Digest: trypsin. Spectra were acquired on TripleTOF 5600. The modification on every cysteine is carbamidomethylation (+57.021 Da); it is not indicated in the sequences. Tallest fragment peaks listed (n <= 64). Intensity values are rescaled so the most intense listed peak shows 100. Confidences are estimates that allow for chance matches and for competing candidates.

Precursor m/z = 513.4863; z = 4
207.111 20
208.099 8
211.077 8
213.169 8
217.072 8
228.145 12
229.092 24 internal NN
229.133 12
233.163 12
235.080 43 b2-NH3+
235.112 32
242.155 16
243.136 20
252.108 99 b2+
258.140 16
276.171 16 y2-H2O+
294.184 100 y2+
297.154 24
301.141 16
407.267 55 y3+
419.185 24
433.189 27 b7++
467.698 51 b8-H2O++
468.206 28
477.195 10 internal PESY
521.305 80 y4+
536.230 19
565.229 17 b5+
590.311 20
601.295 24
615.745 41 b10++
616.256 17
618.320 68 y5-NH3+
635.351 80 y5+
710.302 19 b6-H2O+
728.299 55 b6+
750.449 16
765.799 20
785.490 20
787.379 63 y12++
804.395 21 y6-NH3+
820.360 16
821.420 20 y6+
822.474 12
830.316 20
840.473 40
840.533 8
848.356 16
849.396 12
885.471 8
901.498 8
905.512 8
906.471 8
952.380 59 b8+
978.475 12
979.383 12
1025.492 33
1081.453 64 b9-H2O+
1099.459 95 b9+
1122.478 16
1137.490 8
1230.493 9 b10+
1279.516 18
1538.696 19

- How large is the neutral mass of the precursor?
  First m/z − 1.00728, then × 4: 2049.916 Da.

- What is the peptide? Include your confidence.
  NHPESYHSFMWNNLFK
Conf.: high, 99%

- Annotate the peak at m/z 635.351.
  At m/z 635.351 the ion is y5+, which denotes the last 5 residues (NNLFK), charge 1+.